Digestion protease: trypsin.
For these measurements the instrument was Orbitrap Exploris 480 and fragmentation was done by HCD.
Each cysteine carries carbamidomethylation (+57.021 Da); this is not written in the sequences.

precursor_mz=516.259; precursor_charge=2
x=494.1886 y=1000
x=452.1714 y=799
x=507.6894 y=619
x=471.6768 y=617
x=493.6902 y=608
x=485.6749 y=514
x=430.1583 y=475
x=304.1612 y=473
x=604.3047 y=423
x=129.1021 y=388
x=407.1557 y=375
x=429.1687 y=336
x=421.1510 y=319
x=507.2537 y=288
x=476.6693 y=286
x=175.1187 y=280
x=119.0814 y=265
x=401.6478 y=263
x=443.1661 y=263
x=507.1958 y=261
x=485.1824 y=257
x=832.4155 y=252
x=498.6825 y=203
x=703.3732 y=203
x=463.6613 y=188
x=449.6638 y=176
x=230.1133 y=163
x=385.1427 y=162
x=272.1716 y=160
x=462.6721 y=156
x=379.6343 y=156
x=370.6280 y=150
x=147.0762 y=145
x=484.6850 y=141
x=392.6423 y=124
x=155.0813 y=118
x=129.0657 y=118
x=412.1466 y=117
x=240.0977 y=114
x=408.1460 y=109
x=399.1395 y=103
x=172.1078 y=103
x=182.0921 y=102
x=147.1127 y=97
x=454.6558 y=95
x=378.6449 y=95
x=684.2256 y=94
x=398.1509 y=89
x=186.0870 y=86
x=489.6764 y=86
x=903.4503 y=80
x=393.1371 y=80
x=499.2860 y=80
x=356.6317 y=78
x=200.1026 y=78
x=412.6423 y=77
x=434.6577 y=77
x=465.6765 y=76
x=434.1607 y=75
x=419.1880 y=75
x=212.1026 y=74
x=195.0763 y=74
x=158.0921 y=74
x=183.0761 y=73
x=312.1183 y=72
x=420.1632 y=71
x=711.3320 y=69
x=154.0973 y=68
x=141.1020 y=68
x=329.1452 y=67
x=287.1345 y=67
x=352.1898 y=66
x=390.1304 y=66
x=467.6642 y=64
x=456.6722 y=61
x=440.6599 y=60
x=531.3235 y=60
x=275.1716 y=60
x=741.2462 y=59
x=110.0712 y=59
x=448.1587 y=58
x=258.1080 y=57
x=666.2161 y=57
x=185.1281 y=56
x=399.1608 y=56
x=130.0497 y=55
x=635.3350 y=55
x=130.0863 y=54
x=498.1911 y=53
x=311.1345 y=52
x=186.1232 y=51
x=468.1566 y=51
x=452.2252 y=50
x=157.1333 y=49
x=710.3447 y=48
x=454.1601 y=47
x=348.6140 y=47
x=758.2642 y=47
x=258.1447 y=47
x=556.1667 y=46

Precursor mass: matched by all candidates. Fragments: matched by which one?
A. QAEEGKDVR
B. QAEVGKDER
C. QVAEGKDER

(B)

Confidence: confident, 99%
Fragment assignments:
158.0921: y1-NH3
172.1078: a2
175.1187: y1
182.0921: b2-H2O
183.0761: b2-NH3
200.1026: b2
287.1345: y2-NH3
304.1612: y2
311.1345: b3-H2O
312.1183: b3-NH3
329.1452: b3
352.1898: y6 2+
419.1880: y3
452.2252: y8 2+
507.2537: precursor-H2O 2+
604.3047: y5
703.3732: y6
710.3447: b7-H2O
711.3320: b7-NH3
832.4155: y7
903.4503: y8